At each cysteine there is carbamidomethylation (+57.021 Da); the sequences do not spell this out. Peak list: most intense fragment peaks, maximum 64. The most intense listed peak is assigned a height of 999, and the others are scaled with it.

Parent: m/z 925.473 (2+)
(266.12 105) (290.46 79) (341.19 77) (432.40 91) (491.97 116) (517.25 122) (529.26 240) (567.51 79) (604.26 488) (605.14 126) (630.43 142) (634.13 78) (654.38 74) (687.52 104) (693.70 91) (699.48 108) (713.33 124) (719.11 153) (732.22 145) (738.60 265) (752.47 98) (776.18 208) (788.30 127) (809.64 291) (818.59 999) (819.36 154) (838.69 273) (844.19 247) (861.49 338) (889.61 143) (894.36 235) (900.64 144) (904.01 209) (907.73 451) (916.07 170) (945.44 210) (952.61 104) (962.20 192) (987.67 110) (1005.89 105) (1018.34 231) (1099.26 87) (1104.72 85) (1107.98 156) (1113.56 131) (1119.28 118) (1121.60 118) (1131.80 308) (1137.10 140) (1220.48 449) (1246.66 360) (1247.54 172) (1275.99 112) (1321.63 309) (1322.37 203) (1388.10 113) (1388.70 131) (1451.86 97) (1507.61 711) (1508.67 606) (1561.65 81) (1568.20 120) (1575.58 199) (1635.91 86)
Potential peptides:
#1 TLKGETTTEAVDAATAE(me)K (prob. 80%)
Precursor neutral mass: 1848.931 Da
Annotated peaks: 604.26 is y6; 719.11 is y7; 889.61 is y9; 1018.34 is y10; 1119.28 is y11; 1220.48 is y12; 1321.63 is y13; 1507.61 is y15; 1635.91 is y16; 529.26 is b5; 630.43 is b6; 1131.80 is b11; 1246.66 is b12; 1388.70 is b14; 713.33 is b7-H2O; 1113.56 is b11-H2O; 818.59 is y8 or y16++; 605.14 is y6 iso1; 1247.54 is b12 iso1; 1508.67 is y15 iso1

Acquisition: organism=Homo sapiens. Recorded for this sample: strain: MCF-7; material: cells; extract: immunoprecipitate, in-gel trypsin digest. Digestion of the proteins employed trypsin. Fragments were measured at unit resolution, so match them within 0.5 m/z.